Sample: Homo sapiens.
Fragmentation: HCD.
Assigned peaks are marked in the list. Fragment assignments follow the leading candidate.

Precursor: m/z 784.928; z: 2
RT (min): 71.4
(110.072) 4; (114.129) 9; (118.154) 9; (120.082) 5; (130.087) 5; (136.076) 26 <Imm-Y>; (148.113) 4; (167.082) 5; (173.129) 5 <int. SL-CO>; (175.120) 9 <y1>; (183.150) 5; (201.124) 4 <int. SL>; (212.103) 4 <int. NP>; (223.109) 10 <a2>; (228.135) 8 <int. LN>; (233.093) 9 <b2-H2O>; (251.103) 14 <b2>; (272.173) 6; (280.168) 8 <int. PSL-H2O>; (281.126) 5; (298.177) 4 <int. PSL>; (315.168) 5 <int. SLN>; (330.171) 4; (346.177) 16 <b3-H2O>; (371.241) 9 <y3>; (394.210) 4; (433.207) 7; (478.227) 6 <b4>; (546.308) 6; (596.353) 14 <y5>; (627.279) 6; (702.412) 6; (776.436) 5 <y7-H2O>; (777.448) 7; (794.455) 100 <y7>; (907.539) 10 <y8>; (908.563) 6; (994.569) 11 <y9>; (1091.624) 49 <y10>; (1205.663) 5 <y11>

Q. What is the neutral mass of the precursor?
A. 1567.841 Da, found by subtracting 1.00728 from the m/z and multiplying the difference by 2.

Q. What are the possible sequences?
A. YSLNPSLPTPQPVR (very high)

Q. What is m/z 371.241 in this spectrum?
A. m/z 371.241 represents y3, namely the last 3 residues (PVR), charge 1+.

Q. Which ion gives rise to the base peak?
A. The ion at m/z 794.455 is y7, corresponding to the last 7 residues (PTPQPVR), charge 1+.

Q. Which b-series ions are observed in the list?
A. b2 and b4.